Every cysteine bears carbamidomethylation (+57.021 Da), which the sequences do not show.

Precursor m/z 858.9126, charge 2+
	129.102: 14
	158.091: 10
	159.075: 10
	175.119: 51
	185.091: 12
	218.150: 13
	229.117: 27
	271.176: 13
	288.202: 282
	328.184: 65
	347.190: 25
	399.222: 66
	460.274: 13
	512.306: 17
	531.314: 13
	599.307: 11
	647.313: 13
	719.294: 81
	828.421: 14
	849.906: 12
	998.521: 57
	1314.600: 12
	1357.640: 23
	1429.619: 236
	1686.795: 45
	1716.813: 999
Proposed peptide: SASPAPADVAPAQEDLR and a sodium ion in place of a proton (+21.982 Da), position not fixed by the fragments
Match confidence: possible, 40%
Neutral mass: 1715.811 Da
Assignments: 158.091 [y1-NH3], 159.075 [b2], 175.119 [y1], 271.176 [y2-NH3], 288.202 [y2], 719.294 [b8], 828.421 [y7], 849.906 [parent-H2O²⁺], 998.521 [y9], 1314.600 [b14], 1357.640 [y13-NH3], 1429.619 [b15], 1716.813 [parent]

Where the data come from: The sample under study is from Rattus norvegicus. Sample conditions: material: bone marrow mesenchymal stem cells (lysate); pull-down: anti-IPO7 antibody; extract: immunoprecipitate. The protease used was trypsin. What were the spectra measured on? Q Exactive. Where isotope peaks gave a fragment's charge, it was converted to its singly charged m/z.